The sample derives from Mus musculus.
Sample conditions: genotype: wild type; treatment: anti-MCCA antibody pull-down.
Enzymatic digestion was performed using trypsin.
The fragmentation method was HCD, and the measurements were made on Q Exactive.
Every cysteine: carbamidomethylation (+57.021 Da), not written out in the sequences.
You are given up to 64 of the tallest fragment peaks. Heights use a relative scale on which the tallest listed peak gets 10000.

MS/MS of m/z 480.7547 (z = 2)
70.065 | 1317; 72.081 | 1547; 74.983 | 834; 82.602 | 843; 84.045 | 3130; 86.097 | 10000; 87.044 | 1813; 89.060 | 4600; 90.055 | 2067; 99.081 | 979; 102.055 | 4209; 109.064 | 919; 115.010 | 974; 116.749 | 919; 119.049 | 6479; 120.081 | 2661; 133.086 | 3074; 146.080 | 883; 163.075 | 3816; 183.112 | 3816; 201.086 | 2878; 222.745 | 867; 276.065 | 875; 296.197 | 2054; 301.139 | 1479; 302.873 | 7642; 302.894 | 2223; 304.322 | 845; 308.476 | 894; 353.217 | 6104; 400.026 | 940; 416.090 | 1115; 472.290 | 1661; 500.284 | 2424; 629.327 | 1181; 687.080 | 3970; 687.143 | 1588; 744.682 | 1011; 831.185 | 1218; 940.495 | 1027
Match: [+26.0157]-VGLGFELEA (90%)
Calculated mass: 959.4964 Da
Precursor mass error: -1.6 ppm
Intensity explained: 45%
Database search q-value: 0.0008
Species: Mus musculus
Observed mass: 959.495 Da
Order not shown by the fragments: V1-G2, L7-E8
Interpreted peaks: 86.10: imm(L/I), 353.22: b4+, 102.06: imm(E), 183.11: b2+, 84.05: imm(E-H2O), 201.09: y2-H2O+, 120.08: imm(F), 500.28: b5+, 90.06: y1+, 296.20: b3+, 472.29: a5+, 72.08: imm(V), 629.33: b6+